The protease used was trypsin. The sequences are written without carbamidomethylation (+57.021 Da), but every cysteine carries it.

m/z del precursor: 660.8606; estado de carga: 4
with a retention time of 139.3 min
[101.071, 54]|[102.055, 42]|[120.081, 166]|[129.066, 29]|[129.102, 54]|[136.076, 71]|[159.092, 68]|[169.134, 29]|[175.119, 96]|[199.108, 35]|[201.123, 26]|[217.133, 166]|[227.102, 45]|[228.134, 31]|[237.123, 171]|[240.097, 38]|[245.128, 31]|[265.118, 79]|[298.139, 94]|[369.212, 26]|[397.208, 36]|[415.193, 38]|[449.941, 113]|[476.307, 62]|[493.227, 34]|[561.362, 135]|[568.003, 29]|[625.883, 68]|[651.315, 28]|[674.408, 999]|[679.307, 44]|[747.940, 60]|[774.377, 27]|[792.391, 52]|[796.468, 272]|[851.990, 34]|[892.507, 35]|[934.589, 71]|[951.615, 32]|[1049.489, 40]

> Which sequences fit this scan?
TYLDWLEQPFPEAVPSLRPLLR [0.99]

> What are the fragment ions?
* 674.408 = y12++
* 796.468 = y14++
* 237.123 = a2+
* 120.081 = Imm-F
* 217.133 = internal PF-CO
* 561.362 = y10++
* 449.941 = y12+++
* 175.119 = y1+
* 298.139 = internal PEA
* 265.118 = b2+
* 136.076 = Imm-Y
* 934.589 = y8-NH3+
* 625.883 = y11++
* 159.092 = Imm-W
* 476.307 = y8++
* 747.940 = y13++
* 101.071 = Imm-Q
* 792.391 = b6+
* 227.102 = internal PE
* 679.307 = b5+
* 102.055 = Imm-E
* 1049.489 = b8+
* 397.208 = internal PEAV
* 199.108 = internal PE-CO
* 493.227 = b4+
* 851.990 = y15-NH3++
* 951.615 = y8+
* 245.128 = internal PF
* 651.315 = a5+
* 774.377 = b6-H2O+
* 201.123 = internal SL

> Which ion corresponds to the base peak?
The ion y12++ gives the peak at m/z 674.408; it corresponds to the last 12 residues (PEAVPSLRPLLR), charge 2+.